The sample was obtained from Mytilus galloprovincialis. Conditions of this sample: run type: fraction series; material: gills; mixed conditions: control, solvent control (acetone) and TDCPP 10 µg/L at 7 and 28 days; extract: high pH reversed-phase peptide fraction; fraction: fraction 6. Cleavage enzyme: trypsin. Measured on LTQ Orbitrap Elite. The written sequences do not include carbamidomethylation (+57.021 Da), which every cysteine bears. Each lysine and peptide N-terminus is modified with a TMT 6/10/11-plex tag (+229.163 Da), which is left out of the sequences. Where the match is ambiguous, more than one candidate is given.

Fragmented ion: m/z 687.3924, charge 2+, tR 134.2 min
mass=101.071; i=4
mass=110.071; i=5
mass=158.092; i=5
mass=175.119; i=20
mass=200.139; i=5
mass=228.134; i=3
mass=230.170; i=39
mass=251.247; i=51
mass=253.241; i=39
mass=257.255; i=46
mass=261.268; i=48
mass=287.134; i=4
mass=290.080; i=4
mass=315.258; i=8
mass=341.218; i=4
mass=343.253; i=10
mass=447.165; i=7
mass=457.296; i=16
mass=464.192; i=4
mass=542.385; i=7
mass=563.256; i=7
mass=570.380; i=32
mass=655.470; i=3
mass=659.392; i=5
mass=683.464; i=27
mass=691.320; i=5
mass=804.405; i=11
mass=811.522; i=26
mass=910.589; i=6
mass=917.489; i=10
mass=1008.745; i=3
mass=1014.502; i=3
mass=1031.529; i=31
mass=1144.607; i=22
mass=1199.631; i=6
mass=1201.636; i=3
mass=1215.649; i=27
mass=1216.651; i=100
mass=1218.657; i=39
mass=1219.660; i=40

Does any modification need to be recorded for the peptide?
Nope.

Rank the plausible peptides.
* LNLLQVCER (confident, 99%)

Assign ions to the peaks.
{"whole tag": 230.170, "b3": 570.380, "y8": 1031.529, "b4": 683.464, "b5": 811.522, "y1": 175.119, "b2": 457.296, "y6": 804.405, "y7": 917.489, "b1": 343.253, "a1": 315.258, "y4": 563.256, "y3-NH3": 447.165, "a3": 542.385, "b6": 910.589, "y5": 691.320, "y1-NH3": 158.092, "int NLL": 341.218, "y3": 464.192, "immonium Q": 101.071, "y2-NH3": 287.134, "y8-NH3": 1014.502, "a4": 655.470}

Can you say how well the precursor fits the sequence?
Theory gives m/z 687.3923; the error is then +0.2 ppm.

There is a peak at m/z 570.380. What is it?
Ion: b3. m/z: 570.380. Corresponds to the first 3 residues (LNL), charge 1+.

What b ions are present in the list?
b1, b2, b3, b4, b5 and b6.

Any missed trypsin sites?
Zero.